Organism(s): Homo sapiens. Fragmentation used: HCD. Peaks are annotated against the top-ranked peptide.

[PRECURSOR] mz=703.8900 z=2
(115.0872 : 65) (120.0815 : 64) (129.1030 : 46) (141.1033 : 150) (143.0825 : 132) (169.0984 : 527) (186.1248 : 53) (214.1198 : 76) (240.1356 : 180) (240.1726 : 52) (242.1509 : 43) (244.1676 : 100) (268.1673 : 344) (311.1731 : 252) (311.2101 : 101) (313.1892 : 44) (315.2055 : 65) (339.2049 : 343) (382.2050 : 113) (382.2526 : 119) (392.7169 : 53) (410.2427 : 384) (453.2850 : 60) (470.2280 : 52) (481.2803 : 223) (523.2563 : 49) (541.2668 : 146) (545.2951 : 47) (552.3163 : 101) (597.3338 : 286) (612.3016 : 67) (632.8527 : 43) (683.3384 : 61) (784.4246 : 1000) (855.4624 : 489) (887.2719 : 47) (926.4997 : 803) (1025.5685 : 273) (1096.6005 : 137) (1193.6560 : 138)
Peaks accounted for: 244.1676 = y2 +PK; 315.2055 = y3 +A; 545.2951 = y5 +TE; 784.4246 = y8 +PAA; 392.7169 = y8++; 855.4624 = y9 +A; 926.4997 = y10 +A; 1025.5685 = y11 +V; 1096.6005 = y12 +A; 1193.6560 = y13 +P; 597.3338 = y13++; 632.8527 = y14++ +A; 143.0825 = b2 +AA; 214.1198 = b3 +A; 311.1731 = b4 +P; 481.2803 = b6 +AV; 552.3163 = b7 +A; 129.1030 = y1-H2O; 115.0872 = a2; 186.1248 = a3; 453.2850 = a6; 141.1033 = int(AP-CO); 169.0984 = int(AP); 240.1356 = int(AAP); 242.1509 = int(AVA); 268.1673 = int(PAV); 313.1892 = int(AVAA); 339.2049 = int(APAV); 410.2427 = int(PAVAA); 470.2280 = int(PAATE); 541.2668 = int(PAATEA)
Best candidate: AAAPAVAAPAATEAPK
Estimated probability: 99%
Other contenders: none close
Mods: none | Calculated mass: 1405.7565 Da | Precursor error: +6.3 ppm | Intensity explained: 91% | Bond coverage: 10 of 15 | From protein: Spliceosome associated factor 3, U4/U6 recycling protein (SART3, Q15020) | Location: 935-950 | Protein's organism: Homo sapiens | Measured neutral mass: 1405.765 Da | Residues whose order the peaks leave open: P9-A11, T12-E13, P15-K16